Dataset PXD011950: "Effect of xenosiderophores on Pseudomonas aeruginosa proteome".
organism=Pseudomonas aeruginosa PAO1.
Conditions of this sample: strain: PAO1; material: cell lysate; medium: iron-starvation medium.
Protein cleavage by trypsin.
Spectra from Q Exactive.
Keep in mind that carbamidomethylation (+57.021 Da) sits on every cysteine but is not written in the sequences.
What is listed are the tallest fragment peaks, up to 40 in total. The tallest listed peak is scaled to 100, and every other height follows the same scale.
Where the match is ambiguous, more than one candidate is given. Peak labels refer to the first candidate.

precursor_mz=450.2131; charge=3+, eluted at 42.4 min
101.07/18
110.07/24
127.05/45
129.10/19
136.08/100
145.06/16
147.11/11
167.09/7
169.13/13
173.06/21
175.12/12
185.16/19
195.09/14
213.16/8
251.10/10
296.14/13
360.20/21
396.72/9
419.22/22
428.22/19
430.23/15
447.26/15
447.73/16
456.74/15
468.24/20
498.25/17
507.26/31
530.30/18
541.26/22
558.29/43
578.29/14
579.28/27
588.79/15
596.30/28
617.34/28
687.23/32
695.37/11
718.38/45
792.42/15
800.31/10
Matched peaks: 175.12: y1 +R | 360.20: y3 +GQ | 530.30: y5 +GL | 617.34: y6 +S | 718.38: y7 +T | 428.22: y8²⁺ +H | 456.74: y9²⁺ +G | 507.26: y10²⁺ +T | 588.79: y11²⁺ +Y | 173.06: b2 +GD | 419.22: y8-H2O²⁺ | 447.73: y9-H2O²⁺ | 498.25: y10-H2O²⁺ | 145.06: a2 | 167.09: int GH-CO | 195.09: int GH | 296.14: int TGH | 101.07: imm Q | 110.07: imm H | 136.08: imm Y
Best candidate: GDYTGHTSGLGQR (prob. 0.99)
Modified residues: none; Molecular formula: C55H85N19O21; Theoretical neutral mass: 1347.6167 Da
Likely interfering peptide: KSVDQPVQTGYK [z=3] - 147.11: y1 | 430.23: b4 | 468.24: y4 | 558.29: b5 | 596.30: y5 | 695.37: y6 | 792.42: y7